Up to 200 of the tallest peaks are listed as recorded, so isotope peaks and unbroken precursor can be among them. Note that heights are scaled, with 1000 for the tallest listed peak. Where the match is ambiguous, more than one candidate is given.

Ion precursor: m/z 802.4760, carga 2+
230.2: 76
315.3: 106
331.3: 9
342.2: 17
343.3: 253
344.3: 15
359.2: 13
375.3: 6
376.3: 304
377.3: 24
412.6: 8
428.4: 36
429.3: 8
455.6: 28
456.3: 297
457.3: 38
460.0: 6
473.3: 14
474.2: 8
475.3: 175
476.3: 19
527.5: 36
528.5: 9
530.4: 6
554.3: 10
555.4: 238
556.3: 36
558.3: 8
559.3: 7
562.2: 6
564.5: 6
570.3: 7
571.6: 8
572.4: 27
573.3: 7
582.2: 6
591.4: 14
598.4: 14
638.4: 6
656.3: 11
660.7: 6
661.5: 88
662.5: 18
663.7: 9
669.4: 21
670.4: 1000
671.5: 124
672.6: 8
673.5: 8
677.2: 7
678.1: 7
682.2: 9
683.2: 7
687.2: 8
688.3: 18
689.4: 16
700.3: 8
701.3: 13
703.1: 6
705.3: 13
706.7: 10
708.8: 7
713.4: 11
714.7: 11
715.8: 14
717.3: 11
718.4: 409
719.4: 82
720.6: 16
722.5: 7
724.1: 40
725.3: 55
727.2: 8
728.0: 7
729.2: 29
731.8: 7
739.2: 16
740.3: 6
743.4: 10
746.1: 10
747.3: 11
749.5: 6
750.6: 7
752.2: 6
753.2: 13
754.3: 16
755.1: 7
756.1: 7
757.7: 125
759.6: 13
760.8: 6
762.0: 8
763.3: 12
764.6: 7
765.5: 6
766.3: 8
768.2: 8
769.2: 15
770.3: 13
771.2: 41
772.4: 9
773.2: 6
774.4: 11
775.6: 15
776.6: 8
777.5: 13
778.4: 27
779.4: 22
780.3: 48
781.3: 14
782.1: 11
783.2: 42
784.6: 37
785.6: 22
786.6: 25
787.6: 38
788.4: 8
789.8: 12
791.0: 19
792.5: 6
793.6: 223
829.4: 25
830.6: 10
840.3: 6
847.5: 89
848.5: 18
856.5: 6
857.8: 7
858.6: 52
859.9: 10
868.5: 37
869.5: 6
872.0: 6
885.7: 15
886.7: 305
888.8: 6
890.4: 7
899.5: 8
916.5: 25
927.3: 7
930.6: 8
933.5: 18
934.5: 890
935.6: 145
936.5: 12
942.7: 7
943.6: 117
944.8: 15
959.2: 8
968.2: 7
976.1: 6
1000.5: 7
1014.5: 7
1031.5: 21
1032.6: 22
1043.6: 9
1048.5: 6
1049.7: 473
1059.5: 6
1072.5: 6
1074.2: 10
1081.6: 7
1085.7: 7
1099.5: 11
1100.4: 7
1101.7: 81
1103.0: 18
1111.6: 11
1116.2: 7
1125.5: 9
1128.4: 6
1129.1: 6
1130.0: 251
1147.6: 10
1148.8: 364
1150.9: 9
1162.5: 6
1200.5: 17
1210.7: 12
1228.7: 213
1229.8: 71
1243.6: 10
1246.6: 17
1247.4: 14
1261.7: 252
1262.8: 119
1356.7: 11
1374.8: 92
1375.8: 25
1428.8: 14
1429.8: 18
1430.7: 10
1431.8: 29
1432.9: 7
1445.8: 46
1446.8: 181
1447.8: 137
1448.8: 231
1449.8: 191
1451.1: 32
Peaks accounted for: [(376.3, "y1 +K(+229.16)"), (475.3, "y2 +V"), (661.5, "y3 +W"), (718.4, "y4 +G"), (847.5, "y5 +E"), (934.5, "y6 +S"), (1049.7, "y7 +D"), (1148.8, "y8 +V"), (1261.7, "y9 +L"), (343.3, "b1 +(+229.16)-L"), (456.3, "b2 +L"), (555.4, "b3 +V"), (670.4, "b4 +D"), (757.7, "b5 +S"), (886.7, "b6 +E"), (943.6, "b7 +G"), (1228.7, "b9 +WV"), (829.4, "y5-H2O"), (916.5, "y6-H2O"), (1031.5, "y7-H2O"), (1032.6, "y7-NH3"), (868.5, "b6-H2O"), (315.3, "a1"), (428.4, "a2"), (527.5, "a3"), (858.6, "a6"), (1101.7, "a8"), (793.6, "precursor-H2O^2"), (377.3, "y1 13C"), (476.3, "y2 13C"), (556.3, "b3 13C"), (662.5, "y3 13C"), (671.5, "b4 13C"), (719.4, "y4 13C"), (830.6, "y5-H2O 13C"), (848.5, "y5 13C"), (869.5, "b6-H2O 13C"), (935.6, "y6 13C"), (1229.8, "b9 13C"), (1262.8, "y9 13C")]
Likeliest peptide: (+229.16)-LLVDSEGWVK(+229.16)
Confidence: 0.99
Lower-ranked matches: nothing close
Elemental formula: C69[13C]8H124N14[15N]2O20 | Calculated monoisotopic mass: 1602.9387 Da | Intensity explained: 69% | Bonds covered: 9 of 9 | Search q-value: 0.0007 | From protein: Polymeric immunoglobulin receptor (PIGR, P01833) | Organism: Homo sapiens | Specificity: one end was not made by the enzyme

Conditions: This one is from Homo sapiens. Exploratory study of the host proteome in bronchoalveolar lavage fluid supernatant from tuberculosis patients, comparing active pretreatment TB cases with clinically cured patients at the end of standard 6-month therapy (one of whom later relapsed). All ten patient samples were multiplexed in a single TMT 10-plex set and fractionated into 10 fractions before LC-MS. The sample: material: bronchoalveolar lavage fluid supernatant; mixed groups: active TB pretreatment and end of treatment in one TMT set; extract: albumin and IgG depleted, C18 StageTip fractionated peptides; fraction: fraction 7. Digestion: trypsin. Fragmentation: CID; instrument: Orbitrap Fusion Lumos. Fragments were measured at unit resolution, so match them within 0.5 m/z.